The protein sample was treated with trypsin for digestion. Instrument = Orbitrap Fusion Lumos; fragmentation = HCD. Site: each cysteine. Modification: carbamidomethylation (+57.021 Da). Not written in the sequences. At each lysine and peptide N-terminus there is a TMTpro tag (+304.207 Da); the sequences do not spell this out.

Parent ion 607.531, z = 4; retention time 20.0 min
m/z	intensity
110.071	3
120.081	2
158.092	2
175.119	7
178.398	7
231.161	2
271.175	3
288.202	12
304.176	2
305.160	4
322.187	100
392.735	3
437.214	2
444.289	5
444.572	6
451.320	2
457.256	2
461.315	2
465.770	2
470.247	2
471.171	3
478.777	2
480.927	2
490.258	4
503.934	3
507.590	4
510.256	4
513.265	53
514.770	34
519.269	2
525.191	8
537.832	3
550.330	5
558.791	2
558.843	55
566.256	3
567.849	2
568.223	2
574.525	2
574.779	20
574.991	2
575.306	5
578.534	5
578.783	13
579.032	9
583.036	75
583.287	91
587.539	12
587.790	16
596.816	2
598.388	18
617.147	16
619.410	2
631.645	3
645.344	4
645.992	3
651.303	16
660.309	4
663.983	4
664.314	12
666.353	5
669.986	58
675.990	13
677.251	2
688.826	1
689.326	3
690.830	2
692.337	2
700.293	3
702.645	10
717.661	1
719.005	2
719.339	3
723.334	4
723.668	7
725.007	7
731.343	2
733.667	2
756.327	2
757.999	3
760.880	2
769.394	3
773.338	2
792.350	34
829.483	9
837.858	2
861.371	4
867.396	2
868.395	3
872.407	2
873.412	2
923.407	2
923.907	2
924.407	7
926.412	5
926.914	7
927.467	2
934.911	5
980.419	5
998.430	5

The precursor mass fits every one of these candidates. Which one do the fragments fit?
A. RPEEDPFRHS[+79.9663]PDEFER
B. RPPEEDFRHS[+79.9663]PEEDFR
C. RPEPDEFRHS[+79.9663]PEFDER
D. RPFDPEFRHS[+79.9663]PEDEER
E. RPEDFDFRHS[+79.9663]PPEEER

B, that is, RPPEEDFRHS[+79.9663]PEEDFR. Matches (b and y ions) = 10 for A, 15 for B, 11 for C, 4 for D and 3 for E.

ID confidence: high
Peak assignments:
| m/z | ion |
|---|---|
| 175.119 | y1+ |
| 322.187 | y2+ |
| 437.214 | y3+ |
| 566.256 | y4+ |
| 792.350 | y6+ |
| 700.293 | y10++ |
| 461.315 | b1+ |
| 231.161 | b1++ |
| 392.735 | b4++ |
| 457.256 | b5++ |
| 514.770 | b6++ |
| 666.353 | b8++ |
| 444.572 | b8+++ |
| 490.258 | b9+++ |
| 702.645 | b14+++ |
| 158.092 | y1-NH3+ |
| 304.176 | y2-H2O+ |
| 305.160 | y2-NH3+ |
| 861.371 | y7-H3PO4+ |
| 471.171 | y7-H2O++ |
| 998.430 | y8-H3PO4+ |
| 651.303 | y10-H3PO4++ |
| 773.338 | y12-H3PO4++ |
| 837.858 | y13-H3PO4++ |
| 934.911 | y15-H3PO4++ |
| 271.175 | b2-NH3++ |
| 769.394 | b10-H3PO4++ |
| 583.036 | precursor-H3PO4++++ |
| 568.223 | internal PPEED |
| 110.071 | immonium H |
| 120.081 | immonium F |
| 583.287 | precursor-H3PO4++++ isotope |